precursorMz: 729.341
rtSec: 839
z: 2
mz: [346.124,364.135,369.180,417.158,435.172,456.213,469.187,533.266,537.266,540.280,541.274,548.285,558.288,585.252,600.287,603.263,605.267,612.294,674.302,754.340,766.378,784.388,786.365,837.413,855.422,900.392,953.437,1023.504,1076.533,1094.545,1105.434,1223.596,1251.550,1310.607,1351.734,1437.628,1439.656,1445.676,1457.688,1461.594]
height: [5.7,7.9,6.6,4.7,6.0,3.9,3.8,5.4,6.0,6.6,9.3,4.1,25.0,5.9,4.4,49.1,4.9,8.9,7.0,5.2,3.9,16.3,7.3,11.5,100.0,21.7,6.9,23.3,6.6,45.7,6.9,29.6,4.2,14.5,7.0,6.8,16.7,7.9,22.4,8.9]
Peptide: KAEGTAPEAPAAESE (confidence 99%)
Calculated monoisotopic mass: 1456.6682 Da
Intensity explained: 75%
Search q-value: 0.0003
Protein: Large ribosomal subunit protein bL17 (rplQ, A5FN14)
Species: Flavobacterium johnsoniae
Cleavage: one end was not made by the enzyme
Order not shown by the fragments: K1-A6, P7-E8, P10-A11
Assignments:
855.422: b9
603.263: y6
1094.545: b12
1223.596: b13
558.288: b6
1023.504: b11
900.392: y9
784.388: b8
1310.607: b14
837.413: b9-H2O
612.294: b13++
364.135: y3
674.302: y7
540.280: b6-H2O
369.180: b4-NH3
1076.533: b12-H2O
435.172: y4
537.266: internal PEAPAA
585.252: y6-H2O
346.124: y3-H2O
417.158: y4-H2O
766.378: b8-H2O

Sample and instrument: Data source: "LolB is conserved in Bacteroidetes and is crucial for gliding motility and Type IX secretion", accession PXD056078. The sample is from Flavobacterium johnsoniae. Enzyme used for proteolysis: trypsin. Data acquired on timsTOF Pro.